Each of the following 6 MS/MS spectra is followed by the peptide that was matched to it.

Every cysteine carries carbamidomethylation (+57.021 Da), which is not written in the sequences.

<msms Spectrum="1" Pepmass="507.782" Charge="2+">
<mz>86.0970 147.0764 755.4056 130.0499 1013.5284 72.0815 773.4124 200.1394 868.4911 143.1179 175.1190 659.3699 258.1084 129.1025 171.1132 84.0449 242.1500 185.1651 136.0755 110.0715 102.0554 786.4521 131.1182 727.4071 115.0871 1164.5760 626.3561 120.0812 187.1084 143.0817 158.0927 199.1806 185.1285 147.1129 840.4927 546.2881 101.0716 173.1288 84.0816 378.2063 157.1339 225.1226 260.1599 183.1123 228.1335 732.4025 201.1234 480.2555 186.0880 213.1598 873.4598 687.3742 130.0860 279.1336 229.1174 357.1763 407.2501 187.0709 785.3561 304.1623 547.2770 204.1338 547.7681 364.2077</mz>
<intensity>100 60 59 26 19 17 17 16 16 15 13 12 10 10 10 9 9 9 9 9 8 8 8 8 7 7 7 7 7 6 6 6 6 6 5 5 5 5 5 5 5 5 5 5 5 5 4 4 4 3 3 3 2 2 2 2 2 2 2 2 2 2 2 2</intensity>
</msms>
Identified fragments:
immonium E-H2O 84.0449
immonium L/I 86.0970
immonium Q 101.0716
immonium E 102.0554
y1-NH3 158.0927
y1 175.1190
b2-NH3 225.1226
b2 242.1500
y2 304.1623
y6-H2O++ 378.2063
y4 546.2881
y5 659.3699
y6-H2O 755.4056
y6 773.4124
Proposed sequence: LQNLIEER - confident, 98%
Calculated monoisotopic mass: 1013.5506 Da; Backbone bonds with an ion: 5 of 7

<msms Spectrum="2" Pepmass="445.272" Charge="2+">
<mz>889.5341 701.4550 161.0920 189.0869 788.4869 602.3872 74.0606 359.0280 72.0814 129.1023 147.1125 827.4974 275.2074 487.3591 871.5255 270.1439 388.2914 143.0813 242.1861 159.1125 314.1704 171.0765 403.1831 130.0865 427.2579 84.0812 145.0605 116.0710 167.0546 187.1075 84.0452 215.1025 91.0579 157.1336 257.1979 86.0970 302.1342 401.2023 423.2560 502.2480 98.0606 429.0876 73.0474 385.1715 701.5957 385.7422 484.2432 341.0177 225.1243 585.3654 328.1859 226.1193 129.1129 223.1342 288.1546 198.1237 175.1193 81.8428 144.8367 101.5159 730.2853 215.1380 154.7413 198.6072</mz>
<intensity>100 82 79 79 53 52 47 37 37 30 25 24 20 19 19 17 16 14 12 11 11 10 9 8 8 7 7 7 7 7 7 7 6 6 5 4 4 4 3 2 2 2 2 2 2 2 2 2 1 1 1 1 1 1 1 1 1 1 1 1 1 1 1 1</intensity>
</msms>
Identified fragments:
immonium V 72.0814
a1 74.0606
immonium K-NH3 84.0812
immonium L/I 86.0970
y1-H2O 129.1023
y1-NH3 130.0865
y1 147.1125
int(SV-CO) 159.1125
a2 161.0920
b2-H2O 171.0765
int(SV) 187.1075
b2 189.0869
int(VD) 215.1025
int(LK) 242.1861
y2-H2O 257.1979
b3-H2O 270.1439
y2 275.2074
b3 288.1546
int(SVD) 302.1342
int(VDV) 314.1704
int(DVL) 328.1859
b4-H2O 385.1715
y7-H2O++ 385.7422
y3 388.2914
int(SVDV) 401.2023
b4 403.1831
int(VDVL) 427.2579
b5-H2O 484.2432
y4 487.3591
b5 502.2480
y5-NH3 585.3654
y5 602.3872
y6 701.4550
y7 788.4869
precursor 889.5341
Proposed sequence: TSVDVLKK - confident, 99%
Calculated monoisotopic mass: 888.5280 Da; Backbone bonds with an ion: 7 of 7

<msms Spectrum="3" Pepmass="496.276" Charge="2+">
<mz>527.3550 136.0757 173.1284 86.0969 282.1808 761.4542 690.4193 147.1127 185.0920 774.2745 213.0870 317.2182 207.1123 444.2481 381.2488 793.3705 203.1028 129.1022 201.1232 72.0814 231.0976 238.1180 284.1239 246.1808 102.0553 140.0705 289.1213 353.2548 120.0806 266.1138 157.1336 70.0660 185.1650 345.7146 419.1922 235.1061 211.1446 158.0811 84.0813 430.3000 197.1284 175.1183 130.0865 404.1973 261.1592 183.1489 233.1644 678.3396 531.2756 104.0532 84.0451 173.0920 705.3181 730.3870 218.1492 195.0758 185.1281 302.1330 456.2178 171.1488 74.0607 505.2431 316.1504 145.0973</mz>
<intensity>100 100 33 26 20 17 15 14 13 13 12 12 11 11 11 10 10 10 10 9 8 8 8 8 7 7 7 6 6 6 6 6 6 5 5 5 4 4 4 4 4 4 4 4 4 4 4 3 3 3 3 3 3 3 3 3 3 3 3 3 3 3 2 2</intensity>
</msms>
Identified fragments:
immonium P 70.0660
immonium V 72.0814
immonium T 74.0607
immonium E-H2O 84.0451
immonium K-NH3 84.0813
immonium L/I 86.0969
a1 102.0553
y1-H2O 129.1022
y1-NH3 130.0865
immonium Y 136.0757
int(TA-CO) 145.0973
y1 147.1127
int(LA-CO) 157.1336
int(TA) 173.0920
int(PL-CO) 183.1489
int(LA) 185.1281
a2 203.1028
int(AY-CO) 207.1123
int(PL) 211.1446
b2-H2O 213.0870
b2 231.0976
int(AY) 235.1061
y2 246.1808
int(PLA) 282.1808
b3-H2O 284.1239
b3 302.1330
y3 317.2182
y6++ 345.7146
int(PLAV) 381.2488
y4 430.3000
y5 527.3550
y6 690.4193
y7 761.4542
Proposed sequence: ETAYPLAVK - confident, 99%
Calculated monoisotopic mass: 990.5386 Da; Backbone bonds with an ion: 7 of 8

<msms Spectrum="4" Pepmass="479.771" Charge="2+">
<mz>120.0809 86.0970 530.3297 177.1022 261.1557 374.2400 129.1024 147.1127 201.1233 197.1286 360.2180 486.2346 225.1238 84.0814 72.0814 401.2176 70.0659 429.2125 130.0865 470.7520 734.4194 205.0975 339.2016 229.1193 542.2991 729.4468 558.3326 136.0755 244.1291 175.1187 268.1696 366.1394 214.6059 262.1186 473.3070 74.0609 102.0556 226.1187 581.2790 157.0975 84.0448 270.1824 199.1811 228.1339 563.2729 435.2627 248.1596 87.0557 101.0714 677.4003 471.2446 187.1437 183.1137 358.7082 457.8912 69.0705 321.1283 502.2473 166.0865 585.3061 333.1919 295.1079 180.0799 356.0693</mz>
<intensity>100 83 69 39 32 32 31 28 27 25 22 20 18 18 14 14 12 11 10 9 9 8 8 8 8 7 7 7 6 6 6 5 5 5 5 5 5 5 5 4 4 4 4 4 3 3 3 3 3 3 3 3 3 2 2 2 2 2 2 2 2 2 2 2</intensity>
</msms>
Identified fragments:
immonium V 72.0814
a1 84.0448
immonium K-NH3 84.0814
immonium L/I 86.0970
immonium N 87.0557
immonium Q 101.0714
immonium F 120.0809
y1-H2O 129.1024
y1-NH3 130.0865
y1 147.1127
int(GV) 157.0975
int(GF-CO) 177.1022
a2 197.1286
int(GF) 205.0975
b2 225.1238
int(LN) 228.1339
y2-NH3 244.1291
y2 261.1557
int(GFG) 262.1186
int(GVL) 270.1824
y6++ 339.2016
y3 374.2400
a4 401.2176
b4 429.2125
y4 473.3070
b5 486.2346
y5 530.3297
b6 585.3061
y6 677.4003
y7 734.4194
Proposed sequence: [-17.0265]-QLGFGVLNK - confident, 99%
Calculated monoisotopic mass: 957.5284 Da; Backbone bonds with an ion: 7 of 8

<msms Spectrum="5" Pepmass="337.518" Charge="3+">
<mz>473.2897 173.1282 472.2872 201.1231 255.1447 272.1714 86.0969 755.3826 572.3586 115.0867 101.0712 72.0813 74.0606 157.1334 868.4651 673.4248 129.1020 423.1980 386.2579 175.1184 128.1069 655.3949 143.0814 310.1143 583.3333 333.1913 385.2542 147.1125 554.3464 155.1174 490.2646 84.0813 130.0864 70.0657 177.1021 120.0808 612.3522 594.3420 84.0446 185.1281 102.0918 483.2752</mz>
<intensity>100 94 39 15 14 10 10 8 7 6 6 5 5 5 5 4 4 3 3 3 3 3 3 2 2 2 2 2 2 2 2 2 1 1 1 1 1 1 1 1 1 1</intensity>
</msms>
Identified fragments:
y1++ 74.0606
immonium K-NH3 84.0813
immonium L/I 86.0969
a2 115.0867
y1-H2O 129.1020
y1-NH3 130.0864
b2 143.0814
y1 147.1125
y2 333.1913
y4 583.3333
y6 755.3826
y7 868.4651
Proposed sequence: AALGDHIWK - fairly confident, 90%
Calculated monoisotopic mass: 1009.5345 Da; Backbone bonds with an ion: 5 of 8

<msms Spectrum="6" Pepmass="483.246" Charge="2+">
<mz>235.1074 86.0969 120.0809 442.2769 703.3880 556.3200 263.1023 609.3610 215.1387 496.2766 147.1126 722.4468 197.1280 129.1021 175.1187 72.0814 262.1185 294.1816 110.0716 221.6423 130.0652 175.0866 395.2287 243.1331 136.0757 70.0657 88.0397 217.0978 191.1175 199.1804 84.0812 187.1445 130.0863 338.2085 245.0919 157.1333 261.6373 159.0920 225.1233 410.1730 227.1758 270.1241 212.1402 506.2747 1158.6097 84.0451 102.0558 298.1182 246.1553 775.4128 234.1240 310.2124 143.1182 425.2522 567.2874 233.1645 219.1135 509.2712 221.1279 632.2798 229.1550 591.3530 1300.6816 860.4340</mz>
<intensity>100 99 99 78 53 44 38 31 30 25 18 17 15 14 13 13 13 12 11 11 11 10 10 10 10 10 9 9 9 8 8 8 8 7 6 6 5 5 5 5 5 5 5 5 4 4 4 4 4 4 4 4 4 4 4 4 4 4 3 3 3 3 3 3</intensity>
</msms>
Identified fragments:
immonium P 70.0657
immonium V 72.0814
a1 88.0397
immonium F 120.0809
y1 175.1187
int(PV) 197.1280
y4++ 221.6423
int(FN-CO) 234.1240
a2 235.1074
b2-H2O 245.0919
y2 246.1553
int(FN) 262.1185
b2 263.1023
b3 410.1730
y4-NH3 425.2522
y4 442.2769
y5 556.3200
y6 703.3880
Proposed sequence: DFFNPVAR - confident, 99%
Calculated monoisotopic mass: 964.4767 Da; Backbone bonds with an ion: 5 of 7

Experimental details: Organism of origin: Arabidopsis thaliana. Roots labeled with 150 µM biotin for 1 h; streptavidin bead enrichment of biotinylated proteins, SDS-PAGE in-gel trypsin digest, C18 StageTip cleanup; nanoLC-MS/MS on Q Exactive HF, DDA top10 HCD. Protease for the digest: trypsin. Mass spectrometer used: Q Exactive HF. Multiply charged fragments may be listed at their singly charged m/z, since the data were charge-deconvoluted.